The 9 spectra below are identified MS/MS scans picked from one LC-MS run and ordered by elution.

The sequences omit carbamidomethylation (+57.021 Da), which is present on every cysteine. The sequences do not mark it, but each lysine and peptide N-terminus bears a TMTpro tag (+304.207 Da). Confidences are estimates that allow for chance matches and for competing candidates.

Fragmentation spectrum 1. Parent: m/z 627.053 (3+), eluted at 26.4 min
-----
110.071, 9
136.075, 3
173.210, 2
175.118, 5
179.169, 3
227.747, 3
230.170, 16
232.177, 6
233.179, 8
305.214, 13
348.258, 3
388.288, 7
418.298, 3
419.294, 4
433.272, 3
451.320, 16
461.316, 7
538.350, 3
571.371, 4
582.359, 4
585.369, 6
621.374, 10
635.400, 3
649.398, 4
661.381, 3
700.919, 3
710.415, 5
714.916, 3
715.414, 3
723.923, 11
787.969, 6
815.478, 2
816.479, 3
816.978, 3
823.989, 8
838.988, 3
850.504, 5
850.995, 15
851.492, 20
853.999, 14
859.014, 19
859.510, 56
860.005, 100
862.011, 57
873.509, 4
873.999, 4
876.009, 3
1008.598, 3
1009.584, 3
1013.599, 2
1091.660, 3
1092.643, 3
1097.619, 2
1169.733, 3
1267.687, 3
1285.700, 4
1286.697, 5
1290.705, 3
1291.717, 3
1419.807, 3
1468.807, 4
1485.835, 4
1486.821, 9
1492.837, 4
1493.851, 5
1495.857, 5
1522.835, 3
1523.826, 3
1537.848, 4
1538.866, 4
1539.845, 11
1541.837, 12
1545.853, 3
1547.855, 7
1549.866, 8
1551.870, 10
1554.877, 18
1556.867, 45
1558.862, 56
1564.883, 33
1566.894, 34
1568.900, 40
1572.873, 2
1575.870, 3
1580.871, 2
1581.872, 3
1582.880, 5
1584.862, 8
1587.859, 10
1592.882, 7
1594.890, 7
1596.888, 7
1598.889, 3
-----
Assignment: RKFEQMK
Confidence: 90%
Modified residues: only the fixed ones
Share of listed intensity explained: 8%
Bonds covered: 4 of 6
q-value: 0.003
Source protein: Polyadenylate-binding protein 1 (PABPC1, P11940)
Position in protein: 278-284
Annotated peaks: 451.320 is y1; 582.359 is y2; 710.415 is y3; 461.316 is b1; 1169.733 is b4; 585.369 is b4^2+; 649.398 is b5^2+; 714.916 is b6^2+; 700.919 is y6-H2O^2+; 621.374 is precursor-NH3^3+; 305.214 is intact tag; 715.414 is b6^2+ iso1

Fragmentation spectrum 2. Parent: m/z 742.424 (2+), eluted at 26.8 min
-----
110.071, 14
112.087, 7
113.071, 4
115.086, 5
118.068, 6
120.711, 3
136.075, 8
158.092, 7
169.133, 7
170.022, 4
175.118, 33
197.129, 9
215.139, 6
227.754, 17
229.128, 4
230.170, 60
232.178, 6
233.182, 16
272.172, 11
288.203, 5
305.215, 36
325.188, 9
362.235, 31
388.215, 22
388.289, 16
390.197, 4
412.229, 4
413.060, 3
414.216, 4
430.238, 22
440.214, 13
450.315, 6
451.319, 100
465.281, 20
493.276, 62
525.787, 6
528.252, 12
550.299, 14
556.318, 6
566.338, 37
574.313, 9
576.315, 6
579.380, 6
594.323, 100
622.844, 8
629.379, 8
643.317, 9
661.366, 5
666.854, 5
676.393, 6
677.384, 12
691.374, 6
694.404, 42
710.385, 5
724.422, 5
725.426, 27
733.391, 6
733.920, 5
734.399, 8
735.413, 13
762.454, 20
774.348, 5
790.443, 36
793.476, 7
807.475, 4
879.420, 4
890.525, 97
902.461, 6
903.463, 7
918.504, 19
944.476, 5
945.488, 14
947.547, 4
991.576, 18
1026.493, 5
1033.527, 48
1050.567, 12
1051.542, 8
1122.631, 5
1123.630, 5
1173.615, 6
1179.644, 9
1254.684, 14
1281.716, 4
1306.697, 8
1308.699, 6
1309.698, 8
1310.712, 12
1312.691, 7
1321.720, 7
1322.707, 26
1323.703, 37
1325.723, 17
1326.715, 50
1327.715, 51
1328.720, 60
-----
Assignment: GMTPVQDK
Confidence: 99%
Modified residues: only the fixed ones
Share of listed intensity explained: 44%
Bonds covered: 7 of 7
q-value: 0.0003
Source protein: Copper-transporting ATPase 1 (ATP7A, Q04656)
Position in protein: 474-481
Annotated peaks: 451.319 is y1; 694.404 is y3; 793.476 is y4; 890.525 is y5; 991.576 is y6; 362.235 is b1; 493.276 is b2; 594.323 is b3; 691.374 is b4; 790.443 is b5; 918.504 is b6; 1033.527 is b7; 676.393 is y3-H2O; 677.384 is y3-NH3; 576.315 is b3-H2O; 465.281 is a2; 762.454 is a5; 169.133 is int. PV-CO; 197.129 is int. PV; 325.188 is int. PVQ; 440.214 is int. PVQD; 305.215 is intact tag

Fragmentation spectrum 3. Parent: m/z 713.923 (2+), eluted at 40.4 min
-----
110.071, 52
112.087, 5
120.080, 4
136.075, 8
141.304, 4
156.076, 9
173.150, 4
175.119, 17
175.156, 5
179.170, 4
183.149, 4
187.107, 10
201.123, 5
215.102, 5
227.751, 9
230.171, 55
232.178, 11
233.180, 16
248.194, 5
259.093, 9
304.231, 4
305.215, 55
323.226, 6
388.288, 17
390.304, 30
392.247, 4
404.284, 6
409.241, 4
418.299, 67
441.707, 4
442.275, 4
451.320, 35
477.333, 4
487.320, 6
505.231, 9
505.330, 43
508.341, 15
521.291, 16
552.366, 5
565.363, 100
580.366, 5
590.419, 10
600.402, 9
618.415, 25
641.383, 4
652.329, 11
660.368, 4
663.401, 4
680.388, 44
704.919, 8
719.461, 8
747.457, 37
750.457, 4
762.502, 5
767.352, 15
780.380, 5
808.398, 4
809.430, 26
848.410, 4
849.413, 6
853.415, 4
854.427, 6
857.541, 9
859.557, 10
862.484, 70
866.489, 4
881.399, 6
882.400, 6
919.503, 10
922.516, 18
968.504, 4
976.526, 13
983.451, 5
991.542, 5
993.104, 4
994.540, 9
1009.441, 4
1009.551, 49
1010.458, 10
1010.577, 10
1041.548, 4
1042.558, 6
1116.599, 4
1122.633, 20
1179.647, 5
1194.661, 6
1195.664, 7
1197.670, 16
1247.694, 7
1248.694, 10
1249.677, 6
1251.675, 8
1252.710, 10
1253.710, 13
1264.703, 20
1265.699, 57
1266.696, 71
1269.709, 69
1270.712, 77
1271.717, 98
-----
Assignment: LSLEDGGK
Confidence: 99%
Modified residues: only the fixed ones
Share of listed intensity explained: 41%
Bonds covered: 7 of 7
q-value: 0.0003
Source protein: Pericentrin (PCNT, O95613)
Position in protein: 2043-2050
Annotated peaks: 451.320 is y1; 508.341 is y2; 565.363 is y3; 680.388 is y4; 809.430 is y5; 922.516 is y6; 1009.551 is y7; 418.299 is b1; 505.330 is b2; 618.415 is b3; 747.457 is b4; 862.484 is b5; 919.503 is b6; 976.526 is b7; 991.542 is y7-H2O; 487.320 is b2-H2O; 600.402 is b3-H2O; 390.304 is a1; 477.333 is a2; 590.419 is a3; 719.461 is a4; 704.919 is precursor-H2O^2+; 305.215 is intact tag

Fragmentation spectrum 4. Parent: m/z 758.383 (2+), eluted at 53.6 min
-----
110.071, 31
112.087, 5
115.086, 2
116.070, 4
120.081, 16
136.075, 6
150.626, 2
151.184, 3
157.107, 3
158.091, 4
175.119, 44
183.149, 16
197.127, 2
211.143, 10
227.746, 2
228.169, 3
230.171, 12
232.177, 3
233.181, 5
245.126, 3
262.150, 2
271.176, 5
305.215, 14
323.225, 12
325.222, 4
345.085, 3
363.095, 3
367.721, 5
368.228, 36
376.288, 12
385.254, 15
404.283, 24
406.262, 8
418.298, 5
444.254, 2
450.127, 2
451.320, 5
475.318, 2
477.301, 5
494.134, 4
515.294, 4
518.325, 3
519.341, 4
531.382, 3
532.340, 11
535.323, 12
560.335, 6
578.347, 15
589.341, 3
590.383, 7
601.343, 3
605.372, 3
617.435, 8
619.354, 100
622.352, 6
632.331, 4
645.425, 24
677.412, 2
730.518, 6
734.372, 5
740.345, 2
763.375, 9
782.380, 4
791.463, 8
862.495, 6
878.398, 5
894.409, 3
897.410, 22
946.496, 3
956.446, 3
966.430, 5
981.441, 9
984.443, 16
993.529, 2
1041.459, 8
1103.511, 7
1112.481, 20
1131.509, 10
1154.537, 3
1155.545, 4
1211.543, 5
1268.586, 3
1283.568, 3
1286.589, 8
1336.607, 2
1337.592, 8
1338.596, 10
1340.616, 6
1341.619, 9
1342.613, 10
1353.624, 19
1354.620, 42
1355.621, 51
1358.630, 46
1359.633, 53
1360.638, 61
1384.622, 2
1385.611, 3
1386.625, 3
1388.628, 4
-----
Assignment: VMSCDSFPIR
Confidence: 99%
Modified residues: only the fixed ones
Share of listed intensity explained: 38%
Bonds covered: 8 of 9
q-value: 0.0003
Source protein: Zinc finger CCCH-type antiviral protein 1 (ZC3HAV1, Q7Z2W4)
Position in protein: 578-587
Annotated peaks: 175.119 is y1; 385.254 is y3; 619.354 is y5; 894.409 is y7; 981.441 is y8; 1112.481 is y9; 404.283 is b1; 535.323 is b2; 622.352 is b3; 782.380 is b4; 897.410 is b5; 984.443 is b6; 1131.509 is b7; 157.107 is y1-H2O; 158.091 is y1-NH3; 271.176 is y2-NH3; 368.228 is y3-NH3; 515.294 is y4-NH3; 601.343 is y5-H2O; 966.430 is b6-H2O; 376.288 is a1; 956.446 is a6; 1103.511 is a7; 345.085 is int. SCD-H2O; 363.095 is int. SCD; 450.127 is int. SCDS; 494.134 is int. MSCD; 112.087 is imm R-NH3; 120.081 is imm F; 305.215 is intact tag

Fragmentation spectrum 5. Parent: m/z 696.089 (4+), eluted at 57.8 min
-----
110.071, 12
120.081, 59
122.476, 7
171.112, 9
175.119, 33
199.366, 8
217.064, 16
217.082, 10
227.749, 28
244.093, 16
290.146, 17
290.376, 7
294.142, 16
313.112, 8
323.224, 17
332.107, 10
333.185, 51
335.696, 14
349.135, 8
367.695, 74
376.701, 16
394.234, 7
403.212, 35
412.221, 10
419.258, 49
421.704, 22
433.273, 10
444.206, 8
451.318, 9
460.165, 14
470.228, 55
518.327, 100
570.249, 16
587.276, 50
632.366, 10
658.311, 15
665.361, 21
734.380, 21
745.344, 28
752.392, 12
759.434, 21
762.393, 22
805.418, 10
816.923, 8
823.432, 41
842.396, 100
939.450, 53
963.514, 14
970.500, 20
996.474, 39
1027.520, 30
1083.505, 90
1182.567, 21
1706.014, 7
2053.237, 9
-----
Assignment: NVM[Oxidation]SAFGLTDDQVSGPPSAPAEDR
Confidence: 99%
Modified residues: oxidation on M3
Share of listed intensity explained: 71%
Bonds covered: 17 of 23
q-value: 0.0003
Source protein: Protein TFG (TFG, Q92734)
Position in protein: 180-203
Annotated peaks: 175.119 is y1; 290.146 is y2; 587.276 is y5; 294.142 is y5^2+; 658.311 is y6; 745.344 is y7; 842.396 is y8; 421.704 is y8^2+; 939.450 is y9; 470.228 is y9^2+; 996.474 is y10; 1083.505 is y11; 1182.567 is y12; 419.258 is b1; 518.327 is b2; 665.361 is b3; 752.392 is b4; 823.432 is b5; 970.500 is b6; 1027.520 is b7; 570.249 is y5-NH3; 734.380 is b4-H2O; 759.434 is b5-CH4SO; 805.418 is b5-H2O; 171.112 is int. GL; 217.082 is int. TD; 244.093 is int. DQ; 332.107 is int. TDD; 460.165 is int. TDDQ; 120.081 is imm F

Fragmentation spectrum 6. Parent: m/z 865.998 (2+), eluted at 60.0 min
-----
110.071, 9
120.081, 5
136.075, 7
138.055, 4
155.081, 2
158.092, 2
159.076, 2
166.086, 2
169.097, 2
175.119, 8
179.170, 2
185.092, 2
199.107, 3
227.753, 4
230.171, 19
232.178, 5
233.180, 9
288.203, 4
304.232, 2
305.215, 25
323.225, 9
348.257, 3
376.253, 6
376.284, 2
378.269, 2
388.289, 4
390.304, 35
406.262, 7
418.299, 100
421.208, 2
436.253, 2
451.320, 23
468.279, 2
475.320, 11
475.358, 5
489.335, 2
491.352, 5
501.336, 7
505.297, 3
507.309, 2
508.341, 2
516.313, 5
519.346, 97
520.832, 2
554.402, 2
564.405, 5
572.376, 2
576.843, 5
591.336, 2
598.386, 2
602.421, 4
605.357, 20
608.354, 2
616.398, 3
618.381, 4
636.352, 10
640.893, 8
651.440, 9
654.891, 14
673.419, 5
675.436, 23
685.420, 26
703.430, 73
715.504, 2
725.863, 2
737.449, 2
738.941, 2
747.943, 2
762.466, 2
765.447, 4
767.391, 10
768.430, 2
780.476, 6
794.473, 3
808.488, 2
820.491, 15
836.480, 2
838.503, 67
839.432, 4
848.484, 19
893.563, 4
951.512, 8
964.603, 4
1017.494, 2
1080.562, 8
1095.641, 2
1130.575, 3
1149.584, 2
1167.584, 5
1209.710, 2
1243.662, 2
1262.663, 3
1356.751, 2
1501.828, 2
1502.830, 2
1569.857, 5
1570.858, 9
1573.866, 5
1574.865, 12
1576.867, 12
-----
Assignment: TTEMALESLK
Confidence: 90%
Modified residues: only the fixed ones
Share of listed intensity explained: 15%
Bonds covered: 9 of 9
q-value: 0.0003
Source protein: Centrosomal protein of 152 kDa (CEP152, O94986)
Position in protein: 331-340
Annotated peaks: 451.320 is y1; 564.405 is y2; 651.440 is y3; 780.476 is y4; 893.563 is y5; 964.603 is y6; 1095.641 is y7; 406.262 is b1; 507.309 is b2; 636.352 is b3; 767.391 is b4; 951.512 is b6; 1080.562 is b7; 1167.584 is b8; 762.466 is y4-H2O; 1149.584 is b8-H2O; 1262.663 is b9-H2O; 378.269 is a1; 608.354 is a3; 305.215 is intact tag
Likely also present: ALLIQGSNDVEIR/2 at m/z 866.50, with 175.119 is y1; 288.203 is y2; 489.335 is b2; 516.313 is y4; 602.421 is b3; 715.504 is b4; 1017.494 is y9; 1130.575 is y10; 1243.662 is y11; 1356.751 is y12

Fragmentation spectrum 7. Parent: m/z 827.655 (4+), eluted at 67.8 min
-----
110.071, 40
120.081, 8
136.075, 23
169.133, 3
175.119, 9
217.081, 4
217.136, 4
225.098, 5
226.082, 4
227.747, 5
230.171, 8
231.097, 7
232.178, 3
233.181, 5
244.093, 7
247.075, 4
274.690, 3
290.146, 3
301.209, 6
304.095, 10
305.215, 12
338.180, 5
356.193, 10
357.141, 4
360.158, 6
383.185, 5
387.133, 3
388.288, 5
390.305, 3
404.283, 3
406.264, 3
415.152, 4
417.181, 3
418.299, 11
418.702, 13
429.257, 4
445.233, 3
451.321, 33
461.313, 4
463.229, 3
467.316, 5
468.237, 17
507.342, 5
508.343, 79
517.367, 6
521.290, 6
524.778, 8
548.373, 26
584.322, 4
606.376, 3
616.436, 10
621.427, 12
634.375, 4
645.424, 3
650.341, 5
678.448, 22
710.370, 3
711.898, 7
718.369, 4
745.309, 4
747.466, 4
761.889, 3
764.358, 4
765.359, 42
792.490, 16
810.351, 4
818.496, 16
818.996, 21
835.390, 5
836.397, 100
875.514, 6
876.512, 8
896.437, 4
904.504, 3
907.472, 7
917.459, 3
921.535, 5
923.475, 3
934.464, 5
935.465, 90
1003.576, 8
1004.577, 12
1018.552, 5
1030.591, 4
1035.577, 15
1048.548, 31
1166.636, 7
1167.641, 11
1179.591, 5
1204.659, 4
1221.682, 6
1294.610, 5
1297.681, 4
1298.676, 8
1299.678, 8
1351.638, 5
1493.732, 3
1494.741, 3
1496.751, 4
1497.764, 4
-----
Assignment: TDEDAVLMDGMTESDTASVNENGLGK
Confidence: 90%
Modified residues: only the fixed ones
Share of listed intensity explained: 54%
Bonds covered: 17 of 25
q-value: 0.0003
Source protein: Isoform 2 of RNA-binding protein FXR1 (FXR1, P51114-2)
Position in protein: 511-536
Annotated peaks: 451.321 is y1; 508.343 is y2; 621.427 is y3; 678.448 is y4; 792.490 is y5; 921.535 is y6; 1035.577 is y7; 1221.682 is y9; 406.264 is b1; 521.290 is b2; 765.359 is b4; 836.397 is b5; 935.465 is b6; 1048.548 is b7; 1179.591 is b8; 1294.610 is b9; 1351.638 is b10; 904.504 is y6-NH3; 1018.552 is y7-NH3; 1204.659 is y9-NH3; 917.459 is b6-H2O; 907.472 is a6; 217.081 is int. ES; 226.082 is int. NE-H2O; 231.097 is int. TE; 244.093 is int. NE; 247.075 is int. MD; 304.095 is int. MDG; 360.158 is int. LMD; 417.181 is int. LMDG; 305.215 is intact tag

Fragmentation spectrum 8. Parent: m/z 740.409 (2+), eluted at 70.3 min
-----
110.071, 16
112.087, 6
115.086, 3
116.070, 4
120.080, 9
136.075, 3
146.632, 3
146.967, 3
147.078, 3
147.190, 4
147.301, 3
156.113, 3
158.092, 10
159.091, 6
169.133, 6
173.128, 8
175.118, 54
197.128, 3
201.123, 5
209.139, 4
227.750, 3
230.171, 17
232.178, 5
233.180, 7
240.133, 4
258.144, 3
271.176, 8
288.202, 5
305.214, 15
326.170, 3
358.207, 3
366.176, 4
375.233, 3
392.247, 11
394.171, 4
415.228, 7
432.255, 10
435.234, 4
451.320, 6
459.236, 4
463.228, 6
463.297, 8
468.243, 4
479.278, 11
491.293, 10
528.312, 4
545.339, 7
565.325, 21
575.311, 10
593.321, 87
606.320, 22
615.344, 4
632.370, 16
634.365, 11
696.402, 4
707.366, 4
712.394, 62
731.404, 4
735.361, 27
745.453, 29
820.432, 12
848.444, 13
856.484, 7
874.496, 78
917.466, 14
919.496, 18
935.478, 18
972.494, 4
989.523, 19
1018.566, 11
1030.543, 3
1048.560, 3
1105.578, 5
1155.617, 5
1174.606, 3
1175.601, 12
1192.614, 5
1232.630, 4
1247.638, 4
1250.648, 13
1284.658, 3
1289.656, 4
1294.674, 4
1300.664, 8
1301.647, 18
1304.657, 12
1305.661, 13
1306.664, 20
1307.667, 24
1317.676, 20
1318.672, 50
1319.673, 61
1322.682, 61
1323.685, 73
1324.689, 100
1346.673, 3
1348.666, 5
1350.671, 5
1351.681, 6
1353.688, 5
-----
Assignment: WDEISIGSLR
Confidence: 99%
Modified residues: only the fixed ones
Share of listed intensity explained: 32%
Bonds covered: 9 of 9
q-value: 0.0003
Source protein: Molybdenum cofactor sulfurase (MOCOS, Q96EN8)
Position in protein: 792-801
Annotated peaks: 175.118 is y1; 288.202 is y2; 375.233 is y3; 432.255 is y4; 545.339 is y5; 632.370 is y6; 745.453 is y7; 874.496 is y8; 989.523 is y9; 491.293 is b1; 606.320 is b2; 735.361 is b3; 848.444 is b4; 935.478 is b5; 1048.560 is b6; 1105.578 is b7; 1192.614 is b8; 158.092 is y1-NH3; 271.176 is y2-NH3; 358.207 is y3-NH3; 415.228 is y4-NH3; 528.312 is y5-NH3; 615.344 is y6-NH3; 856.484 is y8-H2O; 972.494 is y9-NH3; 917.466 is b5-H2O; 1030.543 is b6-H2O; 1174.606 is b8-H2O; 463.297 is a1; 707.366 is a3; 731.404 is precursor-H2O^2+; 240.133 is int. SIG-H2O; 258.144 is int. SIG; 112.087 is imm R-NH3; 159.091 is imm W; 305.214 is intact tag

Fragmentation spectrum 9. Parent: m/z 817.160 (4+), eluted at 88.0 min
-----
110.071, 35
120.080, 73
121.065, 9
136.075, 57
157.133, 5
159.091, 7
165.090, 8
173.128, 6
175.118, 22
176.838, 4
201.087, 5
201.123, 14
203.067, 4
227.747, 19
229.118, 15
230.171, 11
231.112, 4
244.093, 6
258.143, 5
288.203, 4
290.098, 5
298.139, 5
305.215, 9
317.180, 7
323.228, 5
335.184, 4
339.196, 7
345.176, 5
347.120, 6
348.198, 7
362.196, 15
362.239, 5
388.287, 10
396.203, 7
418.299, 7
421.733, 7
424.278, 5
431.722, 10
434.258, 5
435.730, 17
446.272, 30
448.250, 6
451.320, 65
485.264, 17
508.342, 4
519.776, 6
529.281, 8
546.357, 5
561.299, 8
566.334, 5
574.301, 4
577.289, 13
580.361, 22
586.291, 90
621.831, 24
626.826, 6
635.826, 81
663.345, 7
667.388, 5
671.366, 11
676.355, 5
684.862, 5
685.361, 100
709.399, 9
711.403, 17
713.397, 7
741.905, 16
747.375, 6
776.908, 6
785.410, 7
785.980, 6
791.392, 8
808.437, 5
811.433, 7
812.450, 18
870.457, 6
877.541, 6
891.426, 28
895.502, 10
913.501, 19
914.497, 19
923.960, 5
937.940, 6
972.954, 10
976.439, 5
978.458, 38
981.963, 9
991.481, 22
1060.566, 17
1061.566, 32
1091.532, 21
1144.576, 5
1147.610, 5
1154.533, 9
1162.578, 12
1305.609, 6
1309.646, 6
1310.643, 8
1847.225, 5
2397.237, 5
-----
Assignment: GHSHFVSDVVISSDGQFALSGSWDGTLR
Confidence: 99%
Modified residues: only the fixed ones
Share of listed intensity explained: 53%
Bonds covered: 19 of 27
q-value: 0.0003
Source protein: Small ribosomal subunit protein RACK1 (RACK1, P63244)
Position in protein: 61-88
Annotated peaks: 175.118 is y1; 288.203 is y2; 446.272 is y4; 561.299 is y5; 747.375 is y6; 891.426 is y8; 978.458 is y9; 1091.532 is y10; 1162.578 is y11; 1309.646 is y12; 362.239 is b1; 362.196 is b4^2+; 870.457 is b5; 435.730 is b5^2+; 485.264 is b6^2+; 586.291 is b8^2+; 635.826 is b9^2+; 685.361 is b10^2+; 741.905 is b11^2+; 785.410 is b12^2+; 1144.576 is b19^2+; 519.776 is b7-H2O^2+; 577.289 is b8-H2O^2+; 626.826 is b9-H2O^2+; 676.355 is b10-H2O^2+; 173.128 is int. IS-CO; 201.123 is int. IS; 203.067 is int. SD; 258.143 is int. LSG; 290.098 is int. SSD; 345.176 is int. LSGS; 347.120 is int. SSDG; 110.071 is imm H; 120.080 is imm F; 159.091 is imm W; 305.215 is intact tag; 1310.643 is y12 iso1

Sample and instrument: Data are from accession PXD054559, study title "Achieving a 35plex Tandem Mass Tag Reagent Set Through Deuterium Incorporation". The sample was obtained from Homo sapiens. The sample: material: cells. Digestion: trypsin. Fragmentation = HCD.